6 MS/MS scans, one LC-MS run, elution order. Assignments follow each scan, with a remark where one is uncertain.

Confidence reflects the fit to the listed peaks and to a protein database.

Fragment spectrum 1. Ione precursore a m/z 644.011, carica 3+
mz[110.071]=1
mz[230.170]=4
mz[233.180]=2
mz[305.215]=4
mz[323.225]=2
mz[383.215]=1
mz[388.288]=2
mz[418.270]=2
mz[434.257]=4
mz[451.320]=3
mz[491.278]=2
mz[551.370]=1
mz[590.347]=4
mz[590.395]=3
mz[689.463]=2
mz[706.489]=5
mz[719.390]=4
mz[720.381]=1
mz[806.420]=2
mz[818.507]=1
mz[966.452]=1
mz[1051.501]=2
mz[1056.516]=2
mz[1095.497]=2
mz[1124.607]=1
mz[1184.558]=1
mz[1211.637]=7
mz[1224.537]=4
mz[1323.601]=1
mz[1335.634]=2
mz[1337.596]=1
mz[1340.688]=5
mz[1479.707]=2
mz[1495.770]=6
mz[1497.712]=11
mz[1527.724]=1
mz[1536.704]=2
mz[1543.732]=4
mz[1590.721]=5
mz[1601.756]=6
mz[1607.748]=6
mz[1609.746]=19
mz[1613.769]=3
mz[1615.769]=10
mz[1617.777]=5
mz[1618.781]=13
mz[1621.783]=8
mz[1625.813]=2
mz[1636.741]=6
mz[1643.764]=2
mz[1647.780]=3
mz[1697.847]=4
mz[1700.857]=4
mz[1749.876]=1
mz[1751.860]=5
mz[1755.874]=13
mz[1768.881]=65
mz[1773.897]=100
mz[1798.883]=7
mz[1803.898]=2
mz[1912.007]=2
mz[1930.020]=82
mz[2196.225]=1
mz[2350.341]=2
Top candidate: [TMTpro]-EGVESC[Carbamidomethyl]EEVRK[TMTpro], probable
Fragment assignments:
mz[110.071]=1 "n/a"
mz[230.170]=4 "n/a"
mz[233.180]=2 "n/a"
mz[305.215]=4 "intact tag"
mz[323.225]=2 "n/a"
mz[383.215]=1 "n/a"
mz[388.288]=2 "n/a"
mz[418.270]=2 "y4²⁺"
mz[434.257]=4 "b1"
mz[451.320]=3 "y1"
mz[491.278]=2 "b2"
mz[551.370]=1 "n/a"
mz[590.347]=4 "b3"
mz[590.395]=3 "y2-NH3"
mz[689.463]=2 "y3-NH3"
mz[706.489]=5 "y3"
mz[719.390]=4 "b4"
mz[720.381]=1 "y9²⁺"
mz[806.420]=2 "b5"
mz[818.507]=1 "y4-NH3"
mz[966.452]=1 "b6"
mz[1051.501]=2 "n/a"
mz[1056.516]=2 "n/a"
mz[1095.497]=2 "b7"
mz[1124.607]=1 "y6"
mz[1184.558]=1 "n/a"
mz[1211.637]=7 "y7"
mz[1224.537]=4 "b8"
mz[1323.601]=1 "b9"
mz[1335.634]=2 "n/a"
mz[1337.596]=1 "n/a"
mz[1340.688]=5 "y8"
mz[1479.707]=2 "b10"
mz[1495.770]=6 "n/a"
mz[1497.712]=11 "n/a"
mz[1527.724]=1 "n/a"
mz[1536.704]=2 "n/a"
mz[1543.732]=4 "n/a"
mz[1590.721]=5 "n/a"
mz[1601.756]=6 "n/a"
mz[1607.748]=6 "n/a"
mz[1609.746]=19 "n/a"
mz[1613.769]=3 "n/a"
mz[1615.769]=10 "n/a"
mz[1617.777]=5 "n/a"
mz[1618.781]=13 "n/a"
mz[1621.783]=8 "n/a"
mz[1625.813]=2 "n/a"
mz[1636.741]=6 "n/a"
mz[1643.764]=2 "n/a"
mz[1647.780]=3 "n/a"
mz[1697.847]=4 "n/a"
mz[1700.857]=4 "n/a"
mz[1749.876]=1 "n/a"
mz[1751.860]=5 "n/a"
mz[1755.874]=13 "n/a"
mz[1768.881]=65 "n/a"
mz[1773.897]=100 "n/a"
mz[1798.883]=7 "n/a"
mz[1803.898]=2 "n/a"
mz[1912.007]=2 "n/a"
mz[1930.020]=82 "precursor"
mz[2196.225]=1 "n/a"
mz[2350.341]=2 "n/a"

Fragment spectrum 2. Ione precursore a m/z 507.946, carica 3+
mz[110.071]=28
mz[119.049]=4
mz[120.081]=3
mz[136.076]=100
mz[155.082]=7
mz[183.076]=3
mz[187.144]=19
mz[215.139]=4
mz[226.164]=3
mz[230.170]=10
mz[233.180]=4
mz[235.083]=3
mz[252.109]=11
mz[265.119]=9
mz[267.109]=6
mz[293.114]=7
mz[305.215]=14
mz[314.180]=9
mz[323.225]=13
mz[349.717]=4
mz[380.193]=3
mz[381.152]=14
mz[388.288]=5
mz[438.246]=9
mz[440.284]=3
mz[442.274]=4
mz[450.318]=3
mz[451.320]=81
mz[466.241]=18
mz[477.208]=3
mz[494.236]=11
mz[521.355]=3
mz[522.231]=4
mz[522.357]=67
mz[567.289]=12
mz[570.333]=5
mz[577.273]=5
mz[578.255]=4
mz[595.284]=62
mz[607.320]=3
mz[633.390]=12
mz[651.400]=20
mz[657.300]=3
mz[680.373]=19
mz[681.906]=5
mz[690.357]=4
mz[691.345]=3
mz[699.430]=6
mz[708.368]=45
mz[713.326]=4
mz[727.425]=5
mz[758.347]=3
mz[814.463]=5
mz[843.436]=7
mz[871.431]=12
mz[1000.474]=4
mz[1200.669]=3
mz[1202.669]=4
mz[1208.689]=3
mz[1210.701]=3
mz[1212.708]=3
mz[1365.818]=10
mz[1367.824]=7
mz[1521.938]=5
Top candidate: TLNHEIYEAK[TMTpro], confident
Fragment assignments:
mz[110.071]=28 "immonium H"
mz[119.049]=4 "n/a"
mz[120.081]=3 "n/a"
mz[136.076]=100 "immonium Y"
mz[155.082]=7 "n/a"
mz[183.076]=3 "n/a"
mz[187.144]=19 "a2"
mz[215.139]=4 "b2"
mz[226.164]=3 "y1²⁺"
mz[230.170]=10 "n/a"
mz[233.180]=4 "n/a"
mz[235.083]=3 "n/a"
mz[252.109]=11 "int NH"
mz[265.119]=9 "int YE-CO"
mz[267.109]=6 "int HE"
mz[293.114]=7 "int YE"
mz[305.215]=14 "intact tag"
mz[314.180]=9 "n/a"
mz[323.225]=13 "n/a"
mz[349.717]=4 "n/a"
mz[380.193]=3 "int HEI"
mz[381.152]=14 "int NHE"
mz[388.288]=5 "n/a"
mz[438.246]=9 "a4"
mz[440.284]=3 "n/a"
mz[442.274]=4 "n/a"
mz[450.318]=3 "n/a"
mz[451.320]=81 "y1"
mz[466.241]=18 "b4"
mz[477.208]=3 "n/a"
mz[494.236]=11 "int LNHE"
mz[521.355]=3 "n/a"
mz[522.231]=4 "n/a"
mz[522.357]=67 "y2"
mz[567.289]=12 "a5"
mz[570.333]=5 "n/a"
mz[577.273]=5 "b5-H2O"
mz[578.255]=4 "b5-NH3"
mz[595.284]=62 "b5"
mz[607.320]=3 "n/a"
mz[633.390]=12 "y3-H2O"
mz[651.400]=20 "y3"
mz[657.300]=3 "n/a"
mz[680.373]=19 "a6"
mz[681.906]=5 "n/a"
mz[690.357]=4 "b6-H2O"
mz[691.345]=3 "b6-NH3"
mz[699.430]=6 "n/a"
mz[708.368]=45 "b6"
mz[713.326]=4 "n/a"
mz[727.425]=5 "n/a"
mz[758.347]=3 "n/a"
mz[814.463]=5 "y4"
mz[843.436]=7 "a7"
mz[871.431]=12 "b7"
mz[1000.474]=4 "b8"
mz[1200.669]=3 "n/a"
mz[1202.669]=4 "n/a"
mz[1208.689]=3 "n/a"
mz[1210.701]=3 "n/a"
mz[1212.708]=3 "n/a"
mz[1365.818]=10 "n/a"
mz[1367.824]=7 "n/a"
mz[1521.938]=5 "n/a"

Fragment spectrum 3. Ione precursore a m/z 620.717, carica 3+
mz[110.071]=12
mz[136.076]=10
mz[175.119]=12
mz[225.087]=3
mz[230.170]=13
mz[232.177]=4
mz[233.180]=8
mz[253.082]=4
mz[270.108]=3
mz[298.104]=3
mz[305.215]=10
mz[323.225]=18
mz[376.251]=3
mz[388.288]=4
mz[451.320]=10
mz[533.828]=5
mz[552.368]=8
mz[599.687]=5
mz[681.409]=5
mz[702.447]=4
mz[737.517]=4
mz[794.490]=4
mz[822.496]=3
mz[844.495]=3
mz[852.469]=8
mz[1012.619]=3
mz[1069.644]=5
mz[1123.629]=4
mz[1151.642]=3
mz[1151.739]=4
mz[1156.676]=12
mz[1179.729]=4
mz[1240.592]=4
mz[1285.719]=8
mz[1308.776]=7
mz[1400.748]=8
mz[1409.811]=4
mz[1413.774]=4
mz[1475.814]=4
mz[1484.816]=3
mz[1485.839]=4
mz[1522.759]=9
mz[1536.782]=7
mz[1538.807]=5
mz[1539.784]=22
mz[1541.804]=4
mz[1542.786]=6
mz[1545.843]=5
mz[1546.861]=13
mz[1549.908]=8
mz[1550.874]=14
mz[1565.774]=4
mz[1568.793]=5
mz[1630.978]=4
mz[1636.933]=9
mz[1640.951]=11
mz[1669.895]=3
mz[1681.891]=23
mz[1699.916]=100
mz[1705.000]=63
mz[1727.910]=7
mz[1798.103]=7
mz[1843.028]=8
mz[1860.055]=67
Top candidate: [TMTpro]-K[TMTpro]ASGNLETK[TMTpro], likely
Fragment assignments:
mz[110.071]=12 "n/a"
mz[136.076]=10 "n/a"
mz[175.119]=12 "n/a"
mz[225.087]=3 "n/a"
mz[230.170]=13 "n/a"
mz[232.177]=4 "n/a"
mz[233.180]=8 "n/a"
mz[253.082]=4 "n/a"
mz[270.108]=3 "n/a"
mz[298.104]=3 "n/a"
mz[305.215]=10 "intact tag"
mz[323.225]=18 "n/a"
mz[376.251]=3 "n/a"
mz[388.288]=4 "n/a"
mz[451.320]=10 "y1"
mz[533.828]=5 "b5²⁺"
mz[552.368]=8 "y2"
mz[599.687]=5 "n/a"
mz[681.409]=5 "y3"
mz[702.447]=4 "n/a"
mz[737.517]=4 "b1"
mz[794.490]=4 "y4"
mz[822.496]=3 "n/a"
mz[844.495]=3 "n/a"
mz[852.469]=8 "n/a"
mz[1012.619]=3 "n/a"
mz[1069.644]=5 "n/a"
mz[1123.629]=4 "y8"
mz[1151.642]=3 "n/a"
mz[1151.739]=4 "a6"
mz[1156.676]=12 "n/a"
mz[1179.729]=4 "b6"
mz[1240.592]=4 "n/a"
mz[1285.719]=8 "n/a"
mz[1308.776]=7 "b7"
mz[1400.748]=8 "n/a"
mz[1409.811]=4 "b8"
mz[1413.774]=4 "n/a"
mz[1475.814]=4 "n/a"
mz[1484.816]=3 "n/a"
mz[1485.839]=4 "n/a"
mz[1522.759]=9 "n/a"
mz[1536.782]=7 "n/a"
mz[1538.807]=5 "n/a"
mz[1539.784]=22 "n/a"
mz[1541.804]=4 "n/a"
mz[1542.786]=6 "n/a"
mz[1545.843]=5 "n/a"
mz[1546.861]=13 "n/a"
mz[1549.908]=8 "n/a"
mz[1550.874]=14 "n/a"
mz[1565.774]=4 "n/a"
mz[1568.793]=5 "n/a"
mz[1630.978]=4 "n/a"
mz[1636.933]=9 "n/a"
mz[1640.951]=11 "n/a"
mz[1669.895]=3 "n/a"
mz[1681.891]=23 "n/a"
mz[1699.916]=100 "n/a"
mz[1705.000]=63 "n/a"
mz[1727.910]=7 "n/a"
mz[1798.103]=7 "n/a"
mz[1843.028]=8 "n/a"
mz[1860.055]=67 "n/a"

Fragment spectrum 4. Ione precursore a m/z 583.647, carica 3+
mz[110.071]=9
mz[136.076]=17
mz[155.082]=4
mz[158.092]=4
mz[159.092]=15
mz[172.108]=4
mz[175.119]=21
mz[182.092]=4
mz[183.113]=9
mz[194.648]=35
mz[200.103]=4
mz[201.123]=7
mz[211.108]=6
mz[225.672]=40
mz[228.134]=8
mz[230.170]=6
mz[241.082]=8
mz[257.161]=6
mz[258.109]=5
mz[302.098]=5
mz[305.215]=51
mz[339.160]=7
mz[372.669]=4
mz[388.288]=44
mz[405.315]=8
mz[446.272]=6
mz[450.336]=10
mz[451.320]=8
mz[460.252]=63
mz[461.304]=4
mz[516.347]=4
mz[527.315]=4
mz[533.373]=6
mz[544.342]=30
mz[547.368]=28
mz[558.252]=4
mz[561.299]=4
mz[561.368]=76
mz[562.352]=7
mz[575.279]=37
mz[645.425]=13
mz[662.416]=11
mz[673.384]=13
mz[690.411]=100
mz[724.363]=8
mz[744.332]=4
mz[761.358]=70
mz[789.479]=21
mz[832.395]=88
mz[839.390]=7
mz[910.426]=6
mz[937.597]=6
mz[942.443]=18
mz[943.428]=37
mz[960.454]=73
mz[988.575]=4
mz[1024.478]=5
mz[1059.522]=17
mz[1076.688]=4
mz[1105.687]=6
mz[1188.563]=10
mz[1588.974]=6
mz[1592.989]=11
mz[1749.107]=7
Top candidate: K[TMTpro]QEVQAWDGEVR, confident
Fragment assignments:
mz[110.071]=9 "n/a"
mz[136.076]=17 "n/a"
mz[155.082]=4 "n/a"
mz[158.092]=4 "y1-NH3"
mz[159.092]=15 "immonium W"
mz[172.108]=4 "int QA-CO"
mz[175.119]=21 "y1"
mz[182.092]=4 "n/a"
mz[183.113]=9 "n/a"
mz[194.648]=35 "n/a"
mz[200.103]=4 "int QA"
mz[201.123]=7 "n/a"
mz[211.108]=6 "n/a"
mz[225.672]=40 "n/a"
mz[228.134]=8 "int VQ"
mz[230.170]=6 "n/a"
mz[241.082]=8 "n/a"
mz[257.161]=6 "y2-NH3"
mz[258.109]=5 "int QE"
mz[302.098]=5 "int DGE"
mz[305.215]=51 "intact tag"
mz[339.160]=7 "n/a"
mz[372.669]=4 "y6-NH3²⁺"
mz[388.288]=44 "n/a"
mz[405.315]=8 "a1"
mz[446.272]=6 "n/a"
mz[450.336]=10 "n/a"
mz[451.320]=8 "n/a"
mz[460.252]=63 "y4"
mz[461.304]=4 "n/a"
mz[516.347]=4 "n/a"
mz[527.315]=4 "n/a"
mz[533.373]=6 "a2"
mz[544.342]=30 "b2-NH3"
mz[547.368]=28 "n/a"
mz[558.252]=4 "y5-NH3"
mz[561.299]=4 "n/a"
mz[561.368]=76 "b2"
mz[562.352]=7 "n/a"
mz[575.279]=37 "y5"
mz[645.425]=13 "n/a"
mz[662.416]=11 "a3"
mz[673.384]=13 "b3-NH3"
mz[690.411]=100 "b3"
mz[724.363]=8 "n/a"
mz[744.332]=4 "y6-NH3"
mz[761.358]=70 "y6"
mz[789.479]=21 "b4"
mz[832.395]=88 "y7"
mz[839.390]=7 "n/a"
mz[910.426]=6 "n/a"
mz[937.597]=6 "n/a"
mz[942.443]=18 "y8-H2O"
mz[943.428]=37 "y8-NH3"
mz[960.454]=73 "y8"
mz[988.575]=4 "b6"
mz[1024.478]=5 "n/a"
mz[1059.522]=17 "y9"
mz[1076.688]=4 "n/a"
mz[1105.687]=6 "n/a"
mz[1188.563]=10 "y10"
mz[1588.974]=6 "n/a"
mz[1592.989]=11 "n/a"
mz[1749.107]=7 "n/a"

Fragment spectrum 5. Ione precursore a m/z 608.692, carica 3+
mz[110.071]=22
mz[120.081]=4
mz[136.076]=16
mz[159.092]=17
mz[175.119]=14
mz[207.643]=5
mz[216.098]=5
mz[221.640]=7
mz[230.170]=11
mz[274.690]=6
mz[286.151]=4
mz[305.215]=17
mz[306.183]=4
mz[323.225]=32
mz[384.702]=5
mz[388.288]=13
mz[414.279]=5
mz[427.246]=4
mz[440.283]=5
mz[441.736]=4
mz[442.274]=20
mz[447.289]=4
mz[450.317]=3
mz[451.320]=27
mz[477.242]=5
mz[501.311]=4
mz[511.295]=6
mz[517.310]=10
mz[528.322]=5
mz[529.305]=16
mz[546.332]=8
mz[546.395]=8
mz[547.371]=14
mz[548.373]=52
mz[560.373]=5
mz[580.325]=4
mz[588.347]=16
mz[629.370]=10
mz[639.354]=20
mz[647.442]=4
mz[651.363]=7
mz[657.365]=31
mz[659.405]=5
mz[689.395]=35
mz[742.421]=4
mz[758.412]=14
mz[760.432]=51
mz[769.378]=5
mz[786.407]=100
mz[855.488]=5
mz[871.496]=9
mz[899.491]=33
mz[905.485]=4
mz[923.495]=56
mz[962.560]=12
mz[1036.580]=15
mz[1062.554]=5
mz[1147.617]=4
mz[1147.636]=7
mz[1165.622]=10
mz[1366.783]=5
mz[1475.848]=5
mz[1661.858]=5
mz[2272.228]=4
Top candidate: K[TMTpro]LTGGSNWQPK[TMTpro], possible; or [TMTpro]-KLTGGSNWQPK[TMTpro], unlikely
The fragments leave the site open.
Fragment assignments, taking the likeliest candidate:
mz[110.071]=22 "n/a"
mz[120.081]=4 "n/a"
mz[136.076]=16 "n/a"
mz[159.092]=17 "immonium W"
mz[175.119]=14 "n/a"
mz[207.643]=5 "n/a"
mz[216.098]=5 "n/a"
mz[221.640]=7 "n/a"
mz[230.170]=11 "n/a"
mz[274.690]=6 "y2²⁺"
mz[286.151]=4 "n/a"
mz[305.215]=17 "intact tag"
mz[306.183]=4 "n/a"
mz[323.225]=32 "n/a"
mz[384.702]=5 "n/a"
mz[388.288]=13 "n/a"
mz[414.279]=5 "n/a"
mz[427.246]=4 "n/a"
mz[440.283]=5 "n/a"
mz[441.736]=4 "n/a"
mz[442.274]=20 "n/a"
mz[447.289]=4 "n/a"
mz[450.317]=3 "n/a"
mz[451.320]=27 "y1"
mz[477.242]=5 "n/a"
mz[501.311]=4 "n/a"
mz[511.295]=6 "n/a"
mz[517.310]=10 "n/a"
mz[528.322]=5 "n/a"
mz[529.305]=16 "n/a"
mz[546.332]=8 "n/a"
mz[546.395]=8 "b2"
mz[547.371]=14 "n/a"
mz[548.373]=52 "y2"
mz[560.373]=5 "n/a"
mz[580.325]=4 "n/a"
mz[588.347]=16 "n/a"
mz[629.370]=10 "n/a"
mz[639.354]=20 "n/a"
mz[647.442]=4 "b3"
mz[651.363]=7 "n/a"
mz[657.365]=31 "n/a"
mz[659.405]=5 "y3-NH3"
mz[689.395]=35 "n/a"
mz[742.421]=4 "n/a"
mz[758.412]=14 "n/a"
mz[760.432]=51 "n/a"
mz[769.378]=5 "n/a"
mz[786.407]=100 "n/a"
mz[855.488]=5 "n/a"
mz[871.496]=9 "n/a"
mz[899.491]=33 "n/a"
mz[905.485]=4 "n/a"
mz[923.495]=56 "n/a"
mz[962.560]=12 "b7"
mz[1036.580]=15 "n/a"
mz[1062.554]=5 "n/a"
mz[1147.617]=4 "n/a"
mz[1147.636]=7 "n/a"
mz[1165.622]=10 "n/a"
mz[1366.783]=5 "n/a"
mz[1475.848]=5 "n/a"
mz[1661.858]=5 "n/a"
mz[2272.228]=4 "n/a"

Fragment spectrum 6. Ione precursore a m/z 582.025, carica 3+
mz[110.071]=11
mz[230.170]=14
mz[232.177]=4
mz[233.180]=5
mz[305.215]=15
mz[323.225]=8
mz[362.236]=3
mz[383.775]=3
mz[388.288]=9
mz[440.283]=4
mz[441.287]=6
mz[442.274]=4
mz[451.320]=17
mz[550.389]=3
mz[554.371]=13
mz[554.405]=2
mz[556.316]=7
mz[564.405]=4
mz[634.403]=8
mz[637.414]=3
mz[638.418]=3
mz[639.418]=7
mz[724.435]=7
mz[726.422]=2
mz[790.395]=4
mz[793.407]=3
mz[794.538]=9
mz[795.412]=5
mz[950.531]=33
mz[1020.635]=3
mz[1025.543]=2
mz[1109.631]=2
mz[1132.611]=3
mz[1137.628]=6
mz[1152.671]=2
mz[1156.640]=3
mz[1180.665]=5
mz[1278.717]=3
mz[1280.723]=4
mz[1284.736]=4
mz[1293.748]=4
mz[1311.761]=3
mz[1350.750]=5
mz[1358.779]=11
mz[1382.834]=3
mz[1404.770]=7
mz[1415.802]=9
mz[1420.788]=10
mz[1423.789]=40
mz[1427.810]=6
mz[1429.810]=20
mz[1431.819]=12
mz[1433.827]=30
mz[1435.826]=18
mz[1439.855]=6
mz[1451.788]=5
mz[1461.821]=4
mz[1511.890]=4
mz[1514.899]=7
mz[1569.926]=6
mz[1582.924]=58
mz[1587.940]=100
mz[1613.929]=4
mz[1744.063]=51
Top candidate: [TMTpro]-GK[TMTpro]PEC[Carbamidomethyl]LK[TMTpro], likely
Fragment assignments:
mz[110.071]=11 "n/a"
mz[230.170]=14 "n/a"
mz[232.177]=4 "n/a"
mz[233.180]=5 "n/a"
mz[305.215]=15 "intact tag"
mz[323.225]=8 "n/a"
mz[362.236]=3 "b1"
mz[383.775]=3 "n/a"
mz[388.288]=9 "n/a"
mz[440.283]=4 "n/a"
mz[441.287]=6 "n/a"
mz[442.274]=4 "n/a"
mz[451.320]=17 "y1"
mz[550.389]=3 "n/a"
mz[554.371]=13 "n/a"
mz[554.405]=2 "n/a"
mz[556.316]=7 "n/a"
mz[564.405]=4 "y2"
mz[634.403]=8 "n/a"
mz[637.414]=3 "n/a"
mz[638.418]=3 "n/a"
mz[639.418]=7 "n/a"
mz[724.435]=7 "y3"
mz[726.422]=2 "n/a"
mz[790.395]=4 "n/a"
mz[793.407]=3 "n/a"
mz[794.538]=9 "b2"
mz[795.412]=5 "n/a"
mz[950.531]=33 "y5"
mz[1020.635]=3 "b4"
mz[1025.543]=2 "n/a"
mz[1109.631]=2 "n/a"
mz[1132.611]=3 "n/a"
mz[1137.628]=6 "n/a"
mz[1152.671]=2 "a5"
mz[1156.640]=3 "n/a"
mz[1180.665]=5 "b5"
mz[1278.717]=3 "n/a"
mz[1280.723]=4 "n/a"
mz[1284.736]=4 "n/a"
mz[1293.748]=4 "b6"
mz[1311.761]=3 "n/a"
mz[1350.750]=5 "n/a"
mz[1358.779]=11 "n/a"
mz[1382.834]=3 "y6"
mz[1404.770]=7 "n/a"
mz[1415.802]=9 "n/a"
mz[1420.788]=10 "n/a"
mz[1423.789]=40 "n/a"
mz[1427.810]=6 "n/a"
mz[1429.810]=20 "n/a"
mz[1431.819]=12 "n/a"
mz[1433.827]=30 "n/a"
mz[1435.826]=18 "n/a"
mz[1439.855]=6 "n/a"
mz[1451.788]=5 "n/a"
mz[1461.821]=4 "n/a"
mz[1511.890]=4 "n/a"
mz[1514.899]=7 "n/a"
mz[1569.926]=6 "n/a"
mz[1582.924]=58 "n/a"
mz[1587.940]=100 "n/a"
mz[1613.929]=4 "n/a"
mz[1744.063]=51 "precursor"

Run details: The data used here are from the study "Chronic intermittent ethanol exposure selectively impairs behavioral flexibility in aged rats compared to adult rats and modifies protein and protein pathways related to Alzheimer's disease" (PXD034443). organism=Rattus norvegicus. Experimental condition: material: hippocampus; time: young adult (8 weeks old at start); tmt mix: ethanol gavage and water gavage rats; fraction: 11. Enzyme used for proteolysis: trypsin. Data acquired on Q Exactive HF.